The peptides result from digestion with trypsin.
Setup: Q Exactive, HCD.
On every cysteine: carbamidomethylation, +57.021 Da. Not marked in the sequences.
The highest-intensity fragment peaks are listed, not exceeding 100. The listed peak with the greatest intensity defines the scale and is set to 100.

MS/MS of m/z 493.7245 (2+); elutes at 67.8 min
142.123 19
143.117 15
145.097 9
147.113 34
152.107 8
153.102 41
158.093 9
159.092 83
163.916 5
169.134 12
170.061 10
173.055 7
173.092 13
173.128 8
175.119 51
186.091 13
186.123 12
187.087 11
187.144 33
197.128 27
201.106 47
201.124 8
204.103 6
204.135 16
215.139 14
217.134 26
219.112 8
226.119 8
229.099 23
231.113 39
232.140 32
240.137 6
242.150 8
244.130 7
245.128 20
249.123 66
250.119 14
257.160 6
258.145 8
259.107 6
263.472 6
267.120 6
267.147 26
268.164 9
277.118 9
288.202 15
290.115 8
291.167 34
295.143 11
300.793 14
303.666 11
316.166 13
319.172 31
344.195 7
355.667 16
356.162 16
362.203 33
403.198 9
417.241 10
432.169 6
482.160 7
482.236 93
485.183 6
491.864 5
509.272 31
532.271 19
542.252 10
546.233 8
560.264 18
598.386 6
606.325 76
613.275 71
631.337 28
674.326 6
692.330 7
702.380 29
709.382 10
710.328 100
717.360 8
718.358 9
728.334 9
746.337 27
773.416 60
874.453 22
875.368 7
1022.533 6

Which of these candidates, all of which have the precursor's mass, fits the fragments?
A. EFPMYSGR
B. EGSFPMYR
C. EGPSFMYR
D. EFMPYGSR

A, namely EFPMYSGR. Tally of matched b and y ions: 8 for A, 1 for B, 1 for C and 6 for D.

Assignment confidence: 0.99
What each peak is:
m/z 710.328: y6
m/z 482.236: y4
m/z 613.275: y5
m/z 249.123: a2
m/z 175.119: y1
m/z 232.140: y2
m/z 319.172: y3
m/z 356.162: b3-18
m/z 355.667: y6^2
m/z 277.118: b2
m/z 158.093: y1-17
m/z 259.107: b2-18
Another precursor seems to contribute: LTAAVDELR (2+), giving b2 215.139, y2 288.202, y4 532.271, y5 631.337, y6 702.380, y7 773.416